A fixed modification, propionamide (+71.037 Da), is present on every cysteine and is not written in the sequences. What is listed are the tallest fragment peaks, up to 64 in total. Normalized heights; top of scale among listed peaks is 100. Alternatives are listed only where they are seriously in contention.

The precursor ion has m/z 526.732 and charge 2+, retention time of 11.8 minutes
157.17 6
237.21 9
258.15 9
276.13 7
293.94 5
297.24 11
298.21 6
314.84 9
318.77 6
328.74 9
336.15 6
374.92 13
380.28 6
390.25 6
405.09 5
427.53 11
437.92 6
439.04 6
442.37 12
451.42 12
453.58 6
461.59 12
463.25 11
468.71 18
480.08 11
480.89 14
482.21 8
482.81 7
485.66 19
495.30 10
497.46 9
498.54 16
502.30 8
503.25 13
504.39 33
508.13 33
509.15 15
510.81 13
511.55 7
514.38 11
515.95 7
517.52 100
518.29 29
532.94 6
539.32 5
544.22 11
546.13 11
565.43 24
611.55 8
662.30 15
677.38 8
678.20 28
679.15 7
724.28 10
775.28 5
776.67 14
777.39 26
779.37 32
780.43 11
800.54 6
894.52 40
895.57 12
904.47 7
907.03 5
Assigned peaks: 258.15 y2-H2O, 276.13 y2, 390.25 y6++, 517.52 precursor-H2O++, 565.43 y4, 662.30 b6, 678.20 y5, 679.15 y5 iso1, 777.39 b7, 779.37 y6, 780.43 y6 iso1, 894.52 y7, 895.57 y7 iso1
Peptide candidates:
* TGDTLCDEK (confidence 99%)
Bonds covered: 6 of 8
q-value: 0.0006
Neutral mass: 1051.449 Da

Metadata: The sample is from Desulfovibrio falkowii. Conditions of this sample: strain: G11 (DSM 7057); material: cells; medium: heterotrophic (acetate/H2/CO2/sulphate); time: late exponential phase. Cleaved with trypsin. Data were collected with CID fragmentation on LTQ Orbitrap. Fragments were measured at unit resolution, so match them within 0.5 m/z.